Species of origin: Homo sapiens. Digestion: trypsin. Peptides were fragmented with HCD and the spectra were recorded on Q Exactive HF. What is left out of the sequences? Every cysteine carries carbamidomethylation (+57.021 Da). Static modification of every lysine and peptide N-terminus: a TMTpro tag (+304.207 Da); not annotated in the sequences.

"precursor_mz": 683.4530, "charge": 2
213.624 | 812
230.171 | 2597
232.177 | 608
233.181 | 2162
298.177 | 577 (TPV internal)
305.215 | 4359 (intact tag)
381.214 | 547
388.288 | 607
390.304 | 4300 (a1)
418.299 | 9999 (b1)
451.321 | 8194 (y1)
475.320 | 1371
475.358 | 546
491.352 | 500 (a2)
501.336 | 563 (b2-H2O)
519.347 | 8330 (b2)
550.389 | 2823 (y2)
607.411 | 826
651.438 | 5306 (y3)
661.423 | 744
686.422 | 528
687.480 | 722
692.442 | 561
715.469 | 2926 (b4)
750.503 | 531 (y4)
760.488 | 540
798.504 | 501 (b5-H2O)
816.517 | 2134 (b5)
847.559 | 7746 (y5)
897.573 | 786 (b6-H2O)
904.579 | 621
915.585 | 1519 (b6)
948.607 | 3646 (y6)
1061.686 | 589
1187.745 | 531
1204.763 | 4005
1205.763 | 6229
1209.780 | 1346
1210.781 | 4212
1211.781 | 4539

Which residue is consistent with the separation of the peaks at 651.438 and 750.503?
gap=99.065; residue=valine (V); residue mass=99.068

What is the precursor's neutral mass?
1364.891 Da, found by subtracting 1.00728 from the m/z and multiplying the difference by 2.

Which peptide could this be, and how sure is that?
ITPVTVK
Conf.: 99%

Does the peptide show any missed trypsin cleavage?
No.

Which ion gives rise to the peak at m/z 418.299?
The ion b1 accounts for m/z 418.299: the first residue (I), charge 1+.